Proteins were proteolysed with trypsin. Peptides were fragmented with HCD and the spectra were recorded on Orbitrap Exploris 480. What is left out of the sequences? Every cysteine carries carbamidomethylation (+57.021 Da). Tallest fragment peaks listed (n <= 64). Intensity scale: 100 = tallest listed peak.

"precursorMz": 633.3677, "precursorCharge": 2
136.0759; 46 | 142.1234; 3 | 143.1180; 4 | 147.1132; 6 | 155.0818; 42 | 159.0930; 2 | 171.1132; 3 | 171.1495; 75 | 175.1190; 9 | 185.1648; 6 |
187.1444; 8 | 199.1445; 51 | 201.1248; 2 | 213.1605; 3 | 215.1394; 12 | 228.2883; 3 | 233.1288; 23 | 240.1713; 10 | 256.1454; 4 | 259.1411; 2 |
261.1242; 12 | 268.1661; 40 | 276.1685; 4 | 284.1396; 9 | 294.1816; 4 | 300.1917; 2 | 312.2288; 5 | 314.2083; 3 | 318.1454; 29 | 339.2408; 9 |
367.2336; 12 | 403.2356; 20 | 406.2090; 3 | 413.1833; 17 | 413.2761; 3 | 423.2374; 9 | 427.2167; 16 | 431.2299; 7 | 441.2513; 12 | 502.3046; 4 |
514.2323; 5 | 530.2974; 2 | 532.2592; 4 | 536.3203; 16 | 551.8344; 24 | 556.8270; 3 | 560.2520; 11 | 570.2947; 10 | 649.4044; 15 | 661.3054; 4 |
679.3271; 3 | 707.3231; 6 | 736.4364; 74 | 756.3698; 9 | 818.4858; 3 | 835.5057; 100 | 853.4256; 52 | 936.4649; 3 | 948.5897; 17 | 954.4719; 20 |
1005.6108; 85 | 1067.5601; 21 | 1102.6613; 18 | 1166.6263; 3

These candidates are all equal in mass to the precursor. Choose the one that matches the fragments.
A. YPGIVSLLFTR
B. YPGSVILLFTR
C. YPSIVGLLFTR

Final answer: A, YPGIVSLLFTR. A count of matched b and y ions gives 15 for A, 11 for B and 9 for C.

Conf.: near certain
Fragment annotation:
imm Y	136.0759
int. GI-28	143.1180
int. PG	155.0818
int. GI	171.1132
y1	175.1190
int. IV-28	185.1648
int. SL	201.1248
int. IV	213.1605
a2	233.1288
y2-17	259.1411
b2	261.1242
int. PGI	268.1661
y2	276.1685
int. IVS	300.1917
int. SLL	314.2083
b3	318.1454
int. PGIV	367.2336
a4	403.2356
y3-17	406.2090
int. IVSL	413.2761
y3	423.2374
b4	431.2299
a5	502.3046
b5	530.2974
y4	536.3203
y10^2+	551.8344
y5	649.4044
y6	736.4364
y7-17	818.4858
y7	835.5057
y8	948.5897
y9	1005.6108
y10	1102.6613